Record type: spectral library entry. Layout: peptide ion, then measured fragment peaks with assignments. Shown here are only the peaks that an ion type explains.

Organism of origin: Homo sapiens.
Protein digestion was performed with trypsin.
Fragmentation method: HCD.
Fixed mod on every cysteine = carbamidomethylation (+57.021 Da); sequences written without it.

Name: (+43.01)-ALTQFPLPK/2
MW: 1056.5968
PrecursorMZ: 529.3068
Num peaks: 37
101.071 12 imm. Q
115.050 36 b1
120.081 55 imm. F
129.102 33 y1-H2O
130.086 7 y1-NH3
147.113 21 y1
187.144 9 int LT-CO
197.129 4 int LT-H2O
200.139 14 a2
212.103 7 int TQ-H2O
215.139 11 int LT
226.155 11 y2-H2O
228.134 47 b2
230.114 20 int TQ
244.166 100 y2
245.128 4 int FP
276.134 4 int QF
311.171 15 b3-H2O
329.182 12 b3
357.250 7 y3
358.213 5 int FPL
377.182 7 int TQF
406.737 6 y7-H2O^2+
407.231 5 y7-NH3^2+
415.743 7 y7^2+
439.230 5 b4-H2O
454.302 46 y4
457.240 6 b4
463.278 13 y8-H2O^2+
520.303 8 p-H2O^2+
586.297 6 b5-H2O
601.371 49 y5
604.308 6 b5
712.402 15 y6-NH3
729.429 39 y6
830.477 81 y7
943.562 13 y8
Estimated probability: 0.99

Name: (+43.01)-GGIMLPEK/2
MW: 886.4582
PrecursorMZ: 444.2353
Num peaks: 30
101.035 13 b1
102.055 1 imm. E
104.053 6 imm. M
129.102 11 y1-H2O
130.086 7 y1-NH3
143.117 12 int GI-CO
147.113 18 y1
158.056 7 b2
171.112 1 int GI
183.150 1 int LP-CO
199.107 6 int PE-CO
211.144 1 int LP
217.136 10 int IM-CO
227.102 19 int PE
243.145 21 a3
245.133 6 int IM
258.144 5 y2-H2O
271.140 23 b3
276.154 8 y2
302.152 3 int GIM
340.186 1 int LPE
355.196 5 y3-H2O
365.711 1 y6^2+
373.207 100 y3
402.180 2 b4
468.281 1 y4-H2O
486.292 23 y4
617.331 35 y5
730.410 3 y6
787.444 4 y7
Estimated probability: 0.99

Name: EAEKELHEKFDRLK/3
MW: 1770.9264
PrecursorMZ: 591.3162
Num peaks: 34
102.056 27 a1
110.072 53 imm. H
112.088 6 imm. R-NH3
120.081 15 imm. F
129.103 100 y1-H2O
130.087 8 y1-NH3
147.113 9 y1
173.093 23 a2
183.077 11 b2-H2O
201.087 9 b2
380.195 6 int ELH
410.202 5 b7-H2O^2+
416.299 11 y3
531.333 7 y4
532.289 35 int FDRL
536.801 8 y8^2+
569.257 10 b5-H2O
585.315 18 p-H2O^3+
593.341 6 y9^2+
593.843 6 y9^2+ M+1
648.858 5 y10-H2O^2+
657.864 10 y10^2+
678.395 33 y5
682.342 10 b6-H2O
713.391 4 y11-NH3^2+
721.910 8 y11^2+
722.408 10 y11^2+ M+1
777.927 5 y12-NH3^2+
786.435 7 y12^2+
806.491 20 y6
819.402 7 b7-H2O
918.515 4 y7-NH3
935.535 13 y7
1072.600 5 y8
Estimated probability: 0.99

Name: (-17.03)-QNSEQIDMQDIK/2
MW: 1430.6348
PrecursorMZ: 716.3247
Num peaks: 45
101.071 12 imm. Q
102.055 11 imm. E
129.102 10 y1-H2O
130.086 13 y1-NH3
147.113 31 y1
189.087 7 int SE-CO
199.071 30 int SE-H2O
214.154 4 int QI-CO
217.082 18 int SE
226.082 11 b2
240.098 10 int EQ-H2O
242.150 8 int QI
258.108 15 int EQ
260.197 29 y2
285.119 7 a3
295.103 12 b3-H2O
296.088 4 b3-NH3
313.114 33 b3
327.129 4 int SEQ-H2O
345.141 12 int SEQ
357.177 11 int QID
375.133 7 int DMQ
375.223 19 y3
414.162 8 a4
424.147 31 b4-H2O
425.128 15 b4-NH3
442.157 45 b4
458.224 4 int SEQI
459.184 8 int NSEQ
485.272 7 y4-H2O
486.254 3 y4-NH3
486.744 8 y8-H2O^2+
490.161 12 int DMQD
503.283 15 y4
552.205 8 b5-H2O
553.188 7 b5-NH3
570.216 25 b5
634.324 26 y5
683.300 13 b6
749.350 100 y6
798.331 3 b7
862.433 58 y7
973.467 22 y8-NH3
990.497 26 y8
1119.533 3 y9
Estimated probability: 0.99

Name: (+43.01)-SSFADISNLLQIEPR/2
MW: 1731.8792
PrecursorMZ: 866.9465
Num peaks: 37
120.081 44 imm. F
175.119 10 y1
200.067 14 b2-H2O
207.113 5 int SF-CO
218.077 7 b2
227.103 5 int EP
228.134 4 int NL
235.107 8 int SF
272.172 100 y2
297.156 6 int ISN-H2O
315.166 8 int ISN
334.140 16 int FAD
337.151 9 a3
347.135 32 b3-H2O
365.146 42 b3
383.204 5 y3-H2O
401.214 67 y3
421.172 18 int SFAD
436.183 27 b4
514.299 27 y4
533.201 6 b5-H2O
551.210 34 b5
642.357 40 y5
664.294 20 b6
733.317 3 b7-H2O
751.325 5 b7
755.441 37 y6
961.426 4 b9-NH3
978.452 31 b9
982.568 25 y8
1052.583 5 y9-NH3
1069.601 83 y9
1165.653 3 y10-NH3
1182.684 21 y10
1280.685 3 y11-NH3
1297.712 35 y11
1368.749 22 y12
Estimated probability: 0.99

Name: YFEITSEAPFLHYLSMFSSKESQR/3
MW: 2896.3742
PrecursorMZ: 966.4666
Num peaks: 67
101.071 2 imm. Q
102.055 4 imm. E
104.053 2 imm. M
110.072 15 imm. H
120.081 40 imm. F
136.076 68 imm. Y
141.102 2 int AP-CO
169.097 2 int AP
171.076 3 int TS-H2O
175.119 8 y1
189.087 4 int TS
197.128 9 int IT-H2O
199.072 2 int SE-H2O
201.086 2 int EA
201.123 4 int LS
215.139 18 int IT
217.082 3 int SE
217.133 8 int PF-CO
223.155 2 int LH-CO
225.123 4 int EI-H2O
243.133 6 int EI
245.128 11 int PF
249.123 5 int FE-CO
251.150 4 int LH
270.108 2 int SEA-H2O
273.134 4 int HY-CO
277.118 19 int FE
283.144 100 a2
288.118 4 int SEA
300.118 5 int TSE-H2O
301.129 7 int HY
303.177 2 y2
311.139 53 b2
316.165 3 int APF
318.128 3 int TSE
326.170 6 int EIT-H2O
344.183 2 int EIT
358.213 6 int PFL
389.167 4 int TSEA
390.208 13 y3
412.186 4 a3
414.213 5 int LHY
440.181 32 b3
495.273 5 int PFLH
519.252 5 y4
647.347 3 y5
658.335 5 int PFLHY
734.378 5 y6
771.419 3 int PFLHYL
800.382 7 y13^2+
821.409 10 y7
856.921 2 y14^2+
857.423 3 y14^2+ M+1
968.479 10 y8
978.986 12 y16^2+
1014.506 6 y17^2+
1099.520 7 y9
1122.543 4 y19^2+
1173.065 7 y20^2+
1186.552 19 y10
1229.614 2 y21^2+
1299.636 18 y11
1445.678 2 y12-NH3
1462.700 17 y12
1599.760 10 y13
1712.831 2 y14
1956.970 2 y16
Estimated probability: 0.99